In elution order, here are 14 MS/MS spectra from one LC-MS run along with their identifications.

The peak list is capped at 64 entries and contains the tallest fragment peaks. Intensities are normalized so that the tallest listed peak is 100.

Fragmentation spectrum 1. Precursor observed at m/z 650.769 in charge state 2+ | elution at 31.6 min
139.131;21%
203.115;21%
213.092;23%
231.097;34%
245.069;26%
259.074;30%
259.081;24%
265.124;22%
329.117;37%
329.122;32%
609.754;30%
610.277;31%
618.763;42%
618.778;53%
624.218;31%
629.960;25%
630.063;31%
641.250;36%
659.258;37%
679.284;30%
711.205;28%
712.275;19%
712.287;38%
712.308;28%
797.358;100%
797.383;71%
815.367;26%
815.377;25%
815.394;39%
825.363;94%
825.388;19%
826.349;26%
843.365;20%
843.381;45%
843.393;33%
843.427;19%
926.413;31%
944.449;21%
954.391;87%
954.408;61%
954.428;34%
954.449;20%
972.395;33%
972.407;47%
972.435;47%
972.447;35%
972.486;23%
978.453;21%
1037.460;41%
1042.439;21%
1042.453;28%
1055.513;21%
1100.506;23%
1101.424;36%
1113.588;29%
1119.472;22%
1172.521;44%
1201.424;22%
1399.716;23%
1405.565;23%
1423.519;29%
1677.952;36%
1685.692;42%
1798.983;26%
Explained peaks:
  231.097 a2
  329.117 y2
  618.778 prec-CH4SO^2
  641.250 b5-H2O
  659.258 b5
  712.287 b6-H2O
  815.394 a7
  825.363 b7-H2O
  826.349 b7-NH3
  843.381 b7
  954.408 b8-H2O
  972.435 b8
  978.453 y8-CH4SO
  1042.453 y8
  1119.472 b9
Candidate: EEDERAIEM[+15.9949]Y
ID confidence: high, 98%
Could also be: none in contention

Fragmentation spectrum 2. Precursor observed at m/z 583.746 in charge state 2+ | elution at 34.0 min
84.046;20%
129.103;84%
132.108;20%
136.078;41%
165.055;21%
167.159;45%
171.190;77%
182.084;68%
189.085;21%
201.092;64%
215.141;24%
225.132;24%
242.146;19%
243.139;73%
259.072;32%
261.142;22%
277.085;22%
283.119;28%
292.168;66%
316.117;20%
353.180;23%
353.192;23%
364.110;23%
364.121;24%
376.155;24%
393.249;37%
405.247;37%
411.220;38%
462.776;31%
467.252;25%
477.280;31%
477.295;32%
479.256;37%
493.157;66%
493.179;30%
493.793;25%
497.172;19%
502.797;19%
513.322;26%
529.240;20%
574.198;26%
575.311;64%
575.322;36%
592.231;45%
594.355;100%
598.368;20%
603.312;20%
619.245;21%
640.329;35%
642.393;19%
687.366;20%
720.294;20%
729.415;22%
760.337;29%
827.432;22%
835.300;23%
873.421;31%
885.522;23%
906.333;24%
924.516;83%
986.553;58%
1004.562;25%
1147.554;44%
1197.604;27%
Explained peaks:
  189.085 a2
  261.142 y2
  364.121 b3
  493.157 b4
  592.231 b5
  720.294 b6
  835.300 b7
  906.333 b8
Candidate: SEM[+15.9949]EVQDAEL
ID confidence: fairly high, 90%
Could also be: none in contention

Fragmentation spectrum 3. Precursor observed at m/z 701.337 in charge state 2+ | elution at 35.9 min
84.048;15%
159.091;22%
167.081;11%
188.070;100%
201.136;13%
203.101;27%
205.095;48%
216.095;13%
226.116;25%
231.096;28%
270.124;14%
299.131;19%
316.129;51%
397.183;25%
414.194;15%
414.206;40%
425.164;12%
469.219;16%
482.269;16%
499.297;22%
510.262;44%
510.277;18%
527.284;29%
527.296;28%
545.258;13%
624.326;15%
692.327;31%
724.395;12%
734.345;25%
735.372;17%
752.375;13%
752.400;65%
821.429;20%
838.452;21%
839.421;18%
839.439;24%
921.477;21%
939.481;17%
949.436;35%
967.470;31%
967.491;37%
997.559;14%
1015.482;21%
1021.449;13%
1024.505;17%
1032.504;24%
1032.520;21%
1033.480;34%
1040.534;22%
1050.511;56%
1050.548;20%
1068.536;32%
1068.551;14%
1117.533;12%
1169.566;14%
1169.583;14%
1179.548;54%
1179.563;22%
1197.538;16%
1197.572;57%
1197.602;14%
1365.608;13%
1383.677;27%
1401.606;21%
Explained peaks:
  159.091 imm. W
  205.095 y1
  316.129 y2-H2O
  397.183 b3-NH3
  414.206 b3
  499.297 a4
  510.262 b4-NH3
  527.296 b4
  692.327 prec-H2O^2
  735.372 b6-NH3
  752.400 b6
  821.429 b7-H2O
  839.439 b7
  967.491 b8
  1050.511 b9-H2O
  1068.536 b9
  1169.583 a10
  1179.563 b10-H2O
  1197.572 b10
Candidate: QERLPQSQTEW
ID confidence: high, 99%
Could also be: none in contention

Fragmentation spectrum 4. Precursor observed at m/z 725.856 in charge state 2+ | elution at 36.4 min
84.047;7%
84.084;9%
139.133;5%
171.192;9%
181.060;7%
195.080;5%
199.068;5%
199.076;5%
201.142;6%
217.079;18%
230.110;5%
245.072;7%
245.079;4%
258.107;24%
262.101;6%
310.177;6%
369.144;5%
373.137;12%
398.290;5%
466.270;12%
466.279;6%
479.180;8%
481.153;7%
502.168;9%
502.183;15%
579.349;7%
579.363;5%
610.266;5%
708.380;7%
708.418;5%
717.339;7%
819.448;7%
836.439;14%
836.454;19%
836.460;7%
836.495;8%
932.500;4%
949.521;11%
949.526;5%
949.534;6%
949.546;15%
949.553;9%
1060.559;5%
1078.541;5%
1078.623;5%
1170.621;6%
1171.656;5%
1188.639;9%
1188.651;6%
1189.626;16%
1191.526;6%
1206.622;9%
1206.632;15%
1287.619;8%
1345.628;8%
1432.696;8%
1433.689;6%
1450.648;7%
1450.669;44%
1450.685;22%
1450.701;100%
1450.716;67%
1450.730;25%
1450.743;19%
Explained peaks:
  217.079 a2
  245.079 b2
  310.177 y2
  373.137 b3
  398.290 internal-IRK
  466.270 y7-H2O^2
  466.279 y3
  502.183 b4
  579.363 y4
  708.418 y5
  717.339 prec-NH3^2
  819.448 y6-NH3
  836.460 y6
  949.546 y7
  1060.559 y8-H2O
  1188.639 y9-H2O
  1189.626 y9-NH3
  1206.632 y9
  1450.716 prec
Candidate: DEQELQEIRKY
ID confidence: high, 99%
Could also be: none in contention

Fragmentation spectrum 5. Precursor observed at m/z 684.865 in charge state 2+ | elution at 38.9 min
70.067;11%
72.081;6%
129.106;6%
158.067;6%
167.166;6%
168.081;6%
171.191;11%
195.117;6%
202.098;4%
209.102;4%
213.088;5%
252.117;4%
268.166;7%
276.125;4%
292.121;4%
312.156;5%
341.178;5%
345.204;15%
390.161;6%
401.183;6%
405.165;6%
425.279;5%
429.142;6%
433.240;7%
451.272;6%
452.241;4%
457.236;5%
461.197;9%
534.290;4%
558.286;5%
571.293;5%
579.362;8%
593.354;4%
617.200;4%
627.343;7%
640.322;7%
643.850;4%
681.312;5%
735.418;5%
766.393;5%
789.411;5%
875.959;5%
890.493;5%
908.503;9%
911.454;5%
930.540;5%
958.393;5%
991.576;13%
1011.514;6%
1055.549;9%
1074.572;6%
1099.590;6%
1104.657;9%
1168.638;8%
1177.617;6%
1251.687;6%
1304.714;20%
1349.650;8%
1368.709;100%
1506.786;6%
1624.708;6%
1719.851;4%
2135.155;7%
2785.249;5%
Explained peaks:
  451.272 y3
  579.362 y4
  890.493 y7-H2O
  908.503 y7
  1055.549 y8
  1074.572 b9
  1168.638 y9
Candidate: AEIM[+15.9949]ESIKRLY
ID confidence: fairly high, 90%
Could also be: none in contention

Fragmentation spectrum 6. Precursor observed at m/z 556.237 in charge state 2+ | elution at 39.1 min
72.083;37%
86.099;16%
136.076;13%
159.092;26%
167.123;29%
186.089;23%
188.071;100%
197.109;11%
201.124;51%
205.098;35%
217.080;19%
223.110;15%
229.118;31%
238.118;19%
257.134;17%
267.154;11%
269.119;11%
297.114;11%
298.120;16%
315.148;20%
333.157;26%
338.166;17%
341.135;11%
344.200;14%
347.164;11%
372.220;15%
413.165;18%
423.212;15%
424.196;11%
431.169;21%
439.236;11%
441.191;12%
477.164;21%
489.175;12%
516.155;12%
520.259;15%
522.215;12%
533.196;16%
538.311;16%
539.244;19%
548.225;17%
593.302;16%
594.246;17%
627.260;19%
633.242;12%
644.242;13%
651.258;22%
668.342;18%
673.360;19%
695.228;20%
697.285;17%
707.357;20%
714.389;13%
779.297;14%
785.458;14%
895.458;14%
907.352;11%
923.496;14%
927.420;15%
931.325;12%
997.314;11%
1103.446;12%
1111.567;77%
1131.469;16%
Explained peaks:
  72.083 imm. V
  136.076 imm. Y
  159.092 imm. W
  201.124 a2
  205.098 y1
  229.118 b2
  315.148 y2-H2O
  333.157 y2
  413.165 b4-H2O
  431.169 b4
  594.246 b5
  633.242 b6-H2O
  651.258 b6
Candidate: VEDSYGQQW
ID confidence: high, 99%
Could also be: none in contention

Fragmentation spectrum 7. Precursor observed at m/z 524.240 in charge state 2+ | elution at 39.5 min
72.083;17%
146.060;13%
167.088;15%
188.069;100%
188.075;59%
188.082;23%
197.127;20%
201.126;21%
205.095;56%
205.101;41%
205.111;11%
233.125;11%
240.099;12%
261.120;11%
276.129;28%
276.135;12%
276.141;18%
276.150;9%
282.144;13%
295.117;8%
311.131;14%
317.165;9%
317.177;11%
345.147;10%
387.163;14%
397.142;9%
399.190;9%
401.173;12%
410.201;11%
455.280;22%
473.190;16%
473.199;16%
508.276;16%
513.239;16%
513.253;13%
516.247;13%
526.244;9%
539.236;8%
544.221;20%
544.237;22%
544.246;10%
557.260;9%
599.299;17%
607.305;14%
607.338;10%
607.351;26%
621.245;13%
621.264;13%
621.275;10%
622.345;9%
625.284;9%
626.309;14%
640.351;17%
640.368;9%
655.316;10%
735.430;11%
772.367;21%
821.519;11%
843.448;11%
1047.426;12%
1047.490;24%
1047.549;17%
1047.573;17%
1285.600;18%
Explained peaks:
  72.083 imm. V
  205.095 y1
  276.135 y2
  387.163 y3-H2O
  473.199 b4
  544.237 b5
Candidate: SEQQAVEAW
ID confidence: fairly high, 90%
Could also be: none in contention

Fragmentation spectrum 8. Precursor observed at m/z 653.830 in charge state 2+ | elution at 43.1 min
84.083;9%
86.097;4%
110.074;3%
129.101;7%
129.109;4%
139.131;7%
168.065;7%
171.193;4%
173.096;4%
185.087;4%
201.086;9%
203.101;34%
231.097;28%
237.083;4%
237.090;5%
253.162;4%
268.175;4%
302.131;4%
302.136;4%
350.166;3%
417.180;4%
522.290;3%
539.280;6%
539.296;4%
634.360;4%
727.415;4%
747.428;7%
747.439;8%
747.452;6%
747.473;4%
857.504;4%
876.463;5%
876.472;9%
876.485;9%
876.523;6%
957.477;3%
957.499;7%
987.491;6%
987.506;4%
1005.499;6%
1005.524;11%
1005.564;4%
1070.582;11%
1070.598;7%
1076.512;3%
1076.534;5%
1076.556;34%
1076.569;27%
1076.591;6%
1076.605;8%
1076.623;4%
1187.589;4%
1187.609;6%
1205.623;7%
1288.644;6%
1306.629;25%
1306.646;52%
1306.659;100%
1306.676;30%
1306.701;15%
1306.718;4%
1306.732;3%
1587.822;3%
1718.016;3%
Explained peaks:
  86.097 imm. L/I
  203.101 a2
  231.097 b2
  302.136 b3
  634.360 y5
  747.439 y6
  876.485 y7
  987.506 y8-H2O
  1005.524 y8
  1076.556 y9
  1187.589 y10-H2O
  1205.623 y10
  1306.659 prec
Candidate: TEAEELLQNLF
ID confidence: high, 98%
Could also be: none in contention

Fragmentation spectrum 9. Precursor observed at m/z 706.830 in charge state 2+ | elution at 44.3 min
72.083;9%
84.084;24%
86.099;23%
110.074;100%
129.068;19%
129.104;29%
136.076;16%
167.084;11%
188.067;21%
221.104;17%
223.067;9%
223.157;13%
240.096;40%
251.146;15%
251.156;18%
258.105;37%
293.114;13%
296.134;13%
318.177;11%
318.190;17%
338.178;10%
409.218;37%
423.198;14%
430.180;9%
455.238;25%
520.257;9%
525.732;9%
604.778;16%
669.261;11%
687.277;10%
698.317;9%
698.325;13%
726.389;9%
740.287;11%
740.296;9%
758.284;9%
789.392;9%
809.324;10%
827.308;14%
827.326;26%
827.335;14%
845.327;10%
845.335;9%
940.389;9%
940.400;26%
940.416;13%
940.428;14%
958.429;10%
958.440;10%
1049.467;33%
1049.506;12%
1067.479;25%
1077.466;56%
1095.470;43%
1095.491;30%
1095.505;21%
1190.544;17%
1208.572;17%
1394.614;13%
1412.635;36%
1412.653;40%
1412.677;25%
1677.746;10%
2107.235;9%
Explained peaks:
  86.099 imm. L/I
  110.074 imm. H
  136.076 imm. Y
  240.096 b2-H2O
  258.105 b2
  296.134 internal-HAS
  318.177 y2
  338.178 internal-SIH
  409.218 internal-HASI
  455.238 y3
  604.778 b10^2
  669.261 b5-H2O
  687.277 b5
  698.317 prec-NH3^2
  726.389 y6
  740.296 b6-H2O
  827.335 b7-H2O
  845.335 b7
  940.416 b8-H2O
  958.429 b8
  1067.479 a9
  1077.466 b9-H2O
  1095.491 b9
  1190.544 b10-H2O
  1208.572 b10
  1412.653 prec
Candidate: EQYEHASIHLW
ID confidence: high, 99%
Could also be: none in contention

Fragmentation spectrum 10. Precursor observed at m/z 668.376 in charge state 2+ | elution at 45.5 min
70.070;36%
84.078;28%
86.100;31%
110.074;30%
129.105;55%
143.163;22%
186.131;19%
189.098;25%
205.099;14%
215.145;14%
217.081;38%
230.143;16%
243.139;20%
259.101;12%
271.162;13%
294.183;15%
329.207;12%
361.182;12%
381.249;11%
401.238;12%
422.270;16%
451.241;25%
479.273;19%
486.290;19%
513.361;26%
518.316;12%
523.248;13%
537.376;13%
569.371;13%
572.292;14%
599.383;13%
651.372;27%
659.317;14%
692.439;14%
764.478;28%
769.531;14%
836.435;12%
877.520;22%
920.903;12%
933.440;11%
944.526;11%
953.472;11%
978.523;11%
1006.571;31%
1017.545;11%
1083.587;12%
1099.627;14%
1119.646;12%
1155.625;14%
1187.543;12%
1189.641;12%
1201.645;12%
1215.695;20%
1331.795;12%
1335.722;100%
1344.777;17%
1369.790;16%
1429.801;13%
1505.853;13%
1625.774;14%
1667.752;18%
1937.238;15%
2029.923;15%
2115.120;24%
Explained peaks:
  217.081 b2
  294.183 y2
  422.270 y3
  572.292 b5
  651.372 y6
  764.478 y7
Candidate: SEIELLTAGKKF
ID confidence: fairly high, 90%
Could also be: none in contention

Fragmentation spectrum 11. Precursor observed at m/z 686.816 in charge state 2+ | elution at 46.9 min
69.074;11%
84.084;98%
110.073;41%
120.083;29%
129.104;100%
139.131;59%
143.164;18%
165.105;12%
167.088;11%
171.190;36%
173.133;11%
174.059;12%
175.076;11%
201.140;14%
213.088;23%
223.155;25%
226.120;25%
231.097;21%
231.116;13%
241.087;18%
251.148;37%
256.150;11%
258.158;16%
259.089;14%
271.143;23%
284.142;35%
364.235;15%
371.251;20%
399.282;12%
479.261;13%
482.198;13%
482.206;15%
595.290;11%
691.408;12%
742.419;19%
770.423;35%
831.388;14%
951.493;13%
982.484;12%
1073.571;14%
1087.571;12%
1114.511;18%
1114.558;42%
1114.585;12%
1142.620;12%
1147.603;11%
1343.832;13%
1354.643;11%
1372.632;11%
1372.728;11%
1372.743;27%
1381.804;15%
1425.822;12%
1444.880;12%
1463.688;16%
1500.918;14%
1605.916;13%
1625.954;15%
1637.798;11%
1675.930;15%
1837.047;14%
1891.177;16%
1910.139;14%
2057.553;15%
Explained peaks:
  110.073 imm. H
  231.097 a2
  259.089 b2
  482.206 y3
  595.290 y4
  1114.558 y8
  1372.632 prec
Candidate: EEPWVHLHYY
ID confidence: fairly high, 85%
Could also be: another sequence or form (very low, 15%)

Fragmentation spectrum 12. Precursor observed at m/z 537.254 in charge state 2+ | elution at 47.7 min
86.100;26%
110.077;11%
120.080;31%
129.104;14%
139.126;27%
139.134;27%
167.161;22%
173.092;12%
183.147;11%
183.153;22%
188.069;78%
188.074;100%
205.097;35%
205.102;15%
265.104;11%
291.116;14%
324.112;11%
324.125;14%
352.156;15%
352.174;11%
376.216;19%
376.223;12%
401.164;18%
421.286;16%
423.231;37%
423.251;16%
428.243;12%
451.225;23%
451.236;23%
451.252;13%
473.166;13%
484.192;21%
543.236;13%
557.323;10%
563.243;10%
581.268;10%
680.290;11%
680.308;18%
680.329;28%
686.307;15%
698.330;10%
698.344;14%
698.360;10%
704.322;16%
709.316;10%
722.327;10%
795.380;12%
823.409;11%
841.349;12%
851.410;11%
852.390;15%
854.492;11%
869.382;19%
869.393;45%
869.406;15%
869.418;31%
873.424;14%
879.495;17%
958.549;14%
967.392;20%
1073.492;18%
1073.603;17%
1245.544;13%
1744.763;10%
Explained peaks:
  120.080 imm. F
  173.092 a2
  205.097 y1
  451.225 b4
  851.410 b8-H2O
  869.418 b8
  873.424 y7
Candidate: AELHPSSFW
ID confidence: fairly high, 90%
Could also be: none in contention

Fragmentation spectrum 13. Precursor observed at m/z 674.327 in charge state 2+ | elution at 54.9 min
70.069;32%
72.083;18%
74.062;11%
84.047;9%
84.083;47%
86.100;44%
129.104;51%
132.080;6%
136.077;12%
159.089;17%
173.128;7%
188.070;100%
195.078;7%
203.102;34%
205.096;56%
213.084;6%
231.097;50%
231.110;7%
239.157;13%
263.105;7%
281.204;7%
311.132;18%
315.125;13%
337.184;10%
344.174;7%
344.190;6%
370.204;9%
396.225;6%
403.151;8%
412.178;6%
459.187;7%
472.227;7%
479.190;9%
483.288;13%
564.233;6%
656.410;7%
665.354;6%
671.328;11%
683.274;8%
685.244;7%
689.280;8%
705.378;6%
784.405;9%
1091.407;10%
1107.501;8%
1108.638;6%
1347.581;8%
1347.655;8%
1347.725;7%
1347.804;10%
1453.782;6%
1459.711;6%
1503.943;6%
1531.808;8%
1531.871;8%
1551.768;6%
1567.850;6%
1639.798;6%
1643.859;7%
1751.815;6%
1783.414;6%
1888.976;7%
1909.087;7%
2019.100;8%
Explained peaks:
  159.089 imm. W
  203.102 a2
  205.096 y1
  213.084 b2-H2O
  231.097 b2
  344.174 b3
  370.204 internal-LQQ
  459.187 y4-H2O
  472.227 b4
  564.233 y5
  671.328 b6
  784.405 b7
Candidate: TELQQALSNGTW
ID confidence: fairly high, 90%
Could also be: none in contention

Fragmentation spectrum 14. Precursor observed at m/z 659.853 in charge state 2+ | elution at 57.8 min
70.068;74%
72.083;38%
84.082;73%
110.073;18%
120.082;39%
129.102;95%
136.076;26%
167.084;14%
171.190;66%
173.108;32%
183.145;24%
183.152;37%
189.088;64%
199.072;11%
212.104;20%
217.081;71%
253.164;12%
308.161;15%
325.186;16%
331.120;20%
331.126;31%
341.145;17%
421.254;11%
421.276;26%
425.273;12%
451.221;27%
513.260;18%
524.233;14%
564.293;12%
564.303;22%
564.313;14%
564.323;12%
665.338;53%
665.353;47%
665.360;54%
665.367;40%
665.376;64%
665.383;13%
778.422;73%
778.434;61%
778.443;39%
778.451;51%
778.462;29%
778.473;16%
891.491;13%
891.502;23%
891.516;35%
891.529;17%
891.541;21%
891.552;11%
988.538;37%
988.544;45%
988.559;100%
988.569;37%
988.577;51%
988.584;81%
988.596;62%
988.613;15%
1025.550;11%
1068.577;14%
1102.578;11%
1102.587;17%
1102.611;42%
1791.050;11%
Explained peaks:
  120.082 imm. F
  189.088 a2
  199.072 b2-H2O
  217.081 b2
  325.186 internal-NPL
  331.126 b3
  341.145 internal-ENP
  425.273 internal-PLIT
  524.233 b5-NH3
  564.313 y4
  665.360 y5
  778.443 y6
  891.529 y7
  988.584 y8
  1102.611 y9
Candidate: SENPLITLREF
ID confidence: high, 99%
Could also be: none in contention

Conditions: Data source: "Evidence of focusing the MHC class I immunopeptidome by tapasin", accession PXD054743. Species of origin: Homo sapiens. The study asks whether the peptide-editing chaperone tapasin focuses the MHC class I peptide repertoire toward high-affinity ligands. MHC class I peptides were eluted from 721.220 cells engineered to express tapasin and one of three closely related allomorphs: HLA-B*44:02 (tapasin dependent), HLA-B*44:05 (tapasin independent) or HLA-B*44:05 W147A (tapasin dependent). The peptides of each line were fractionated into pools and analysed by mass spectrometry. Experimental condition: strain: LCL 721.220; material: B-lymphoblast cell line; genotype: HLA-B*44:02 with tapasin; extract: MHC class I immunoaffinity purified peptides, acid eluted; fraction: 3. The peptides under study were measured in the absence of a protease digestion step. The peptides were measured on TripleTOF 5600.